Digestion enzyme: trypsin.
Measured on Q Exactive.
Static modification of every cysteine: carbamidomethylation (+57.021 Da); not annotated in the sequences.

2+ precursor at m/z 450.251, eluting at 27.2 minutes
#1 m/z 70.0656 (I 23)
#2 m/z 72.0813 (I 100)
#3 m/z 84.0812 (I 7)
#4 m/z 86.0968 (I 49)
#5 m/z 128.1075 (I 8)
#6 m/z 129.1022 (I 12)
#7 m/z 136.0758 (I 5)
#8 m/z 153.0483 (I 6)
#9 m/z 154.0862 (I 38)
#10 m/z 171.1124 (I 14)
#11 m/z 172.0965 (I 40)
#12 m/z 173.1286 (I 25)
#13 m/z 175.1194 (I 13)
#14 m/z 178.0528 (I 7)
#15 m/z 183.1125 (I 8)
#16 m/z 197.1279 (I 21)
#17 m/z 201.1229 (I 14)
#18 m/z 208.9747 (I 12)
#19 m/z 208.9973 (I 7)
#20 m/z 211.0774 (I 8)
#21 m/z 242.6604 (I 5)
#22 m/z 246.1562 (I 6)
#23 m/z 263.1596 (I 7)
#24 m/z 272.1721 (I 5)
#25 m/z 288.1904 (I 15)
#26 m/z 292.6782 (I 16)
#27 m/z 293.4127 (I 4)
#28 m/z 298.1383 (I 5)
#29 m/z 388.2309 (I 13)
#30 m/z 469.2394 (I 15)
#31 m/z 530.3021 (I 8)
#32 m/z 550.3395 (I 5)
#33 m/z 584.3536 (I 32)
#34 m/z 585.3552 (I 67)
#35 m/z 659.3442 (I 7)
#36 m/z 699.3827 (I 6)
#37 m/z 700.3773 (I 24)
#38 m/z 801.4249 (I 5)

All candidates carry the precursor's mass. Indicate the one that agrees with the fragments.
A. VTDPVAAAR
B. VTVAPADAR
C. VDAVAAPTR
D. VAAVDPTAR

A, sequence VTDPVAAAR.

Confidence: 99%
Fragment ions:
* 70.0656 = imm P
* 72.0813 = imm V
* 173.1286 = a2+
* 175.1194 = y1+
* 183.1125 = b2-H2O+
* 201.1229 = b2+
* 246.1562 = y2+
* 292.6782 = y6++
* 298.1383 = b3-H2O+
* 388.2309 = y4+
* 584.3536 = y6+
* 699.3827 = y7+